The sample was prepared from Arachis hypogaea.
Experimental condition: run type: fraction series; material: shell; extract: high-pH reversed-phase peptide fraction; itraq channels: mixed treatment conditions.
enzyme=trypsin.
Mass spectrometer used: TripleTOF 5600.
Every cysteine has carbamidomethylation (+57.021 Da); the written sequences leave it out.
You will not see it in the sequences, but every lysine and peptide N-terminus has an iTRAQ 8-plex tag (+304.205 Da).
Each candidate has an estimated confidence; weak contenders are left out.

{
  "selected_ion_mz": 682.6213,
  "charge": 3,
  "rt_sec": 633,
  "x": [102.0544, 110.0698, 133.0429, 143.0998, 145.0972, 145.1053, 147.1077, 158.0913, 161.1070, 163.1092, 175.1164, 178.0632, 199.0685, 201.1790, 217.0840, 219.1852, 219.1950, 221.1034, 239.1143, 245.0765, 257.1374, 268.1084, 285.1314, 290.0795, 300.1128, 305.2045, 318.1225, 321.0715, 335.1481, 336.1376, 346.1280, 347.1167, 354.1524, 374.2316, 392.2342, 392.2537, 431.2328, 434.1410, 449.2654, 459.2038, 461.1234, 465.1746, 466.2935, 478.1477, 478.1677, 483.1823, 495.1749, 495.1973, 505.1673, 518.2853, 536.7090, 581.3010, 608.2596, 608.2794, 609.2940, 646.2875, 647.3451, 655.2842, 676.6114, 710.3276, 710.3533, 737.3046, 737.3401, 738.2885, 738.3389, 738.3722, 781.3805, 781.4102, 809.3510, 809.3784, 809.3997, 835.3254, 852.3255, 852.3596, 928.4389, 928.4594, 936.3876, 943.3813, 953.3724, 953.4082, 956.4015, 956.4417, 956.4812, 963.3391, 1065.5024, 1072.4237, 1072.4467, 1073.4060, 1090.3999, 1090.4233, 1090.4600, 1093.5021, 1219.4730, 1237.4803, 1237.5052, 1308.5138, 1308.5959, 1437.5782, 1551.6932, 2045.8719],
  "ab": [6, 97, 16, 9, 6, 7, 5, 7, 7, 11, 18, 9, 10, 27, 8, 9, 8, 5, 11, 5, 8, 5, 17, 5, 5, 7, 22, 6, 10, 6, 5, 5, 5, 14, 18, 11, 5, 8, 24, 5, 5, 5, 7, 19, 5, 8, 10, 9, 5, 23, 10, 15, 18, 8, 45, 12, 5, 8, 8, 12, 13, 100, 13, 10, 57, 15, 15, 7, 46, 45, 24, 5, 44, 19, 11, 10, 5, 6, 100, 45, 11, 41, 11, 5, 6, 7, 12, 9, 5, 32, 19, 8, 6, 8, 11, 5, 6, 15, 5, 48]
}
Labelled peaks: 102.0544 -> Imm-E, 110.0698 -> Imm-H, 133.0429 -> Imm-C(cam), 158.0913 -> y1-NH3, 175.1164 -> y1, 221.1034 -> internal HT-H2O, 239.1143 -> internal HT, 245.0765 -> internal DE, 257.1374 -> internal FH-CO, 285.1314 -> internal FH, 290.0795 -> internal CE, 318.1225 -> y2-NH3, 335.1481 -> y2, 449.2654 -> b2, 459.2038 -> internal TDEL, 478.1477 -> y3-NH3, 483.1823 -> internal HTDE, 495.1749 -> y3, 536.7090 -> y8-H2O^2, 581.3010 -> a3, 608.2596 -> y4, 609.2940 -> b3, 646.2875 -> b9-H2O^2, 655.2842 -> b9^2, 737.3046 -> y5, 738.3389 -> b4, 781.3805 -> a5, 809.3784 -> b5, 852.3255 -> y6, 936.3876 -> b13^2, 953.3724 -> y7, 956.4417 -> b6, 1065.5024 -> a7, 1072.4237 -> y8-H2O, 1073.4060 -> y8-NH3, 1090.4233 -> y8, 1093.5021 -> b7, 1237.5052 -> y9, 1437.5782 -> y11, 1551.6932 -> b11, 2045.8719 -> precursor
Top candidate: SGCEAFHTDELCCR (0.99)
Theoretical neutral mass: 2044.8708 Da | Backbone bonds with an ion: 12 of 13 | Protein match: Osmotin-like protein (Ahy_B03g068399, A0A445A9V2) | Position in protein: 191-204 | Observed mass: 2044.842 Da